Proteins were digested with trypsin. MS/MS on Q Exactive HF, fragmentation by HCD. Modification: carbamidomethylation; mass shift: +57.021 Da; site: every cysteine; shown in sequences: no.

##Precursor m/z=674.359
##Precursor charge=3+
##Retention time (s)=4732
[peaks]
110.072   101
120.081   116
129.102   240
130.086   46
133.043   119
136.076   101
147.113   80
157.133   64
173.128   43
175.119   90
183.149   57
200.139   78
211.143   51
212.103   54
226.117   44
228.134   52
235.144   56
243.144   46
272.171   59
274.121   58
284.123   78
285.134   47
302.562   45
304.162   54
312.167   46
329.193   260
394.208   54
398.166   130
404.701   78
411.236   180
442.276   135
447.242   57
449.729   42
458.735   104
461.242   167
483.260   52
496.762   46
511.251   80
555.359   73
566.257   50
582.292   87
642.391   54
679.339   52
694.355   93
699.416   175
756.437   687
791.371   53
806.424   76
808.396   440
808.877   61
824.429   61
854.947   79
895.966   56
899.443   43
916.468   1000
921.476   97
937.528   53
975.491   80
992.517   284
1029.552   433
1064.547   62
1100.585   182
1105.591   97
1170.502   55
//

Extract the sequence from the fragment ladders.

Converting the precursor at m/z 674.359 (3+) to neutral mass gives 2020.055 Da.

y ladder as read from the C-terminus, with water plus a proton (19.018) as the base:
y1 175.119: +156.101 = R
y2 272.171: +97.052 = P
y3 329.193: +57.022 = G
y4 442.276: +113.083 = L/I
y5 555.359: +113.083 = L/I
y6 642.391: +87.032 = S
y7 699.416: +57.025 = G
y8 756.437: +57.021 = G
y9 916.468: +160.031 = C(+57.02)
y10 1029.552: +113.084 = L/I
y11 1100.585: +71.033 = A
Subtract the last y ion from the whole peptide (MH+): 920.48 = a gap (residues unknown)

b-ion series, N-terminus onward, starting at 1.007 (a proton):
b2 243.144: +242.137 = a gap (could be E + L/I, or K + N, in either order)
b4 411.236: +168.092 = a gap (could be A + P, in either order)
b? 694.355: +283.119 = a gap (could be P + W, in either order)
b? 808.396: +114.041 = N
b? 921.476: +113.080 = L/I
b? 992.517: +71.041 = A
b? 1105.591: +113.074 = L/I

Combined: [242.137][168.092][283.119]NLALCGGSLLGPR. These steps give only the mass of each gap. Leu and Ile weigh the same, so both are written L.

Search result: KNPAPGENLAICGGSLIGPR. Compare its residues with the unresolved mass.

242.137: KN, 242.138 by calculation
168.092: PA, 168.090 by calculation
283.119: PGE, 283.117 by calculation
The peptide's calculated mass is 2020.052 Da.

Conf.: very strong, 99%
Interpreted peaks:
175.119	y1
272.171	y2
329.193	y3
442.276	y4
555.359	y5
642.391	y6
699.416	y7
756.437	y8
916.468	y9
458.735	y9++
1029.552	y10
1100.585	y11
243.144	b2
411.236	b4
694.355	b7
808.396	b8
404.701	b8++
921.476	b9
461.242	b9++
992.517	b10
496.762	b10++
1105.591	b11
312.167	y3-NH3
899.443	y9-NH3
449.729	y9-H2O++
226.117	b2-NH3
394.208	b4-NH3
791.371	b8-NH3
975.491	b10-NH3
200.139	internal NL-CO
212.103	internal NP
228.134	internal NL
274.121	internal IC
284.123	internal PGE
398.166	internal PGEN
511.251	internal PGENL
566.257	internal PAPGEN
582.292	internal PGENLA
133.043	Imm-C(cam)